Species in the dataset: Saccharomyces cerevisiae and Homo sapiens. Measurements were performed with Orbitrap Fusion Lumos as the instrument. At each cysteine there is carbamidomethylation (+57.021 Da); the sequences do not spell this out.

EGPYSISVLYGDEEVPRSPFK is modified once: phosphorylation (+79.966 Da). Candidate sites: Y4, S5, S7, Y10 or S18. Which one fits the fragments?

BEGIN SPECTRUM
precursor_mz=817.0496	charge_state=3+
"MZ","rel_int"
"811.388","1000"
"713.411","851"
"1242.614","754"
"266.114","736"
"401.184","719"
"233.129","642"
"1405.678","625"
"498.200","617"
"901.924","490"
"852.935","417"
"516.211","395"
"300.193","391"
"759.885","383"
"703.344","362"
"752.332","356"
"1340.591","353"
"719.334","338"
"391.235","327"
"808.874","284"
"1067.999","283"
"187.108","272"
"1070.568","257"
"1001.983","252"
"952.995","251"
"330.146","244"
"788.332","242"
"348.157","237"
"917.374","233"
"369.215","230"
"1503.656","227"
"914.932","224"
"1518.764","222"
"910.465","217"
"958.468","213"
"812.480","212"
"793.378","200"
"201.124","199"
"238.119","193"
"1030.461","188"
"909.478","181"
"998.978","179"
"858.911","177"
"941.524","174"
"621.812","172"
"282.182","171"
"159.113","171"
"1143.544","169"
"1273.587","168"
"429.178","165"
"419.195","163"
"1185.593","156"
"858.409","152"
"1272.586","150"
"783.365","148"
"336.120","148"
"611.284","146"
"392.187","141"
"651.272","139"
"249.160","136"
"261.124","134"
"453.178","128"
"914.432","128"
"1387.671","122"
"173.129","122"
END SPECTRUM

The modification is located at S18, i.e. EGPYSISVLYGDEEVPRS[Phospho]PFK. Agreement with y7 at 910.465 and y11 at 1340.591 is found for S18 but not for Y10. Evidence: y12(2+) at 752.332, y13(2+) at 808.874 and y11 at 1340.591. Fits S18. Does not fit S7. Modification at S18 explains y12(2+) at 752.332, y15(2+) at 901.924 and y11 at 1340.591; modification at S5 does not.

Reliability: 99%
Ions assigned:
811.388  y6
713.411  y6-H3PO4
1242.614  y11-H3PO4
266.114  b3-H2O
233.129  internal-PY-CO
1405.678  y12-H3PO4
901.924  y15(2+)
852.935  y15-H3PO4(2+)
516.211  b5-H2O
300.193  internal-ISV
759.885  y13-H3PO4(2+)
703.344  y12-H3PO4(2+)
752.332  y12(2+)
1340.591  y11
391.235  y3
808.874  y13(2+)
187.108  internal-SV
1070.568  y9-H3PO4
1001.983  y17(2+)
952.995  y17-H3PO4(2+)
330.146  internal-PYS-H2O
348.157  internal-PYS
1503.656  y12
1518.764  y13-H3PO4
910.465  y7
958.468  y16(2+)
812.480  y7-H3PO4
793.378  y6-H2O
201.124  internal-SI
909.478  y16-H3PO4(2+)
858.911  y14(2+) isotope
941.524  y8-H3PO4
621.812  y11-H3PO4(2+)
282.182  internal-ISV-H2O
159.113  internal-SV-CO
429.178  b4-H2O
1185.593  y10-H3PO4
858.409  y14(2+)
336.120  internal-YGD
261.124  internal-PY
173.129  internal-SI-CO